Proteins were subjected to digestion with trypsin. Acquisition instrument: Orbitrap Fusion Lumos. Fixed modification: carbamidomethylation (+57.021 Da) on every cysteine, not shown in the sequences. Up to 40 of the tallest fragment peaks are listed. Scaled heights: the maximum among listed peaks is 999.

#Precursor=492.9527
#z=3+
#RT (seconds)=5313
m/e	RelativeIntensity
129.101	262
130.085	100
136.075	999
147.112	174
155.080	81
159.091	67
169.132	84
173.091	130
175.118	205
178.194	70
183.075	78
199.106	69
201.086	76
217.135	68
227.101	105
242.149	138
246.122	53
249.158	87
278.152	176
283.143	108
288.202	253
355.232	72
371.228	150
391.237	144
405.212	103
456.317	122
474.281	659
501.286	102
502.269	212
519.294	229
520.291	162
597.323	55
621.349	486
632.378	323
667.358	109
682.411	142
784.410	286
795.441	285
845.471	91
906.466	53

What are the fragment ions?
129.101 is y1-H2O; 130.085 is y1-NH3; 136.075 is imm Y; 147.112 is y1; 169.132 is b3-H2O^2+; 199.106 is internal-TP; 227.101 is internal-PE; 242.149 is internal-LQ; 278.152 is y2; 355.232 is internal-LQL; 391.237 is y3; 405.212 is internal-YLQ; 456.317 is b4; 501.286 is y4-H2O; 502.269 is y4-NH3; 519.294 is y4; 632.378 is y5; 682.411 is b6; 795.441 is y6; 845.471 is b7; 906.466 is y7-H2O

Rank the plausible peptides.
LKLTPEYLQLMK (99%)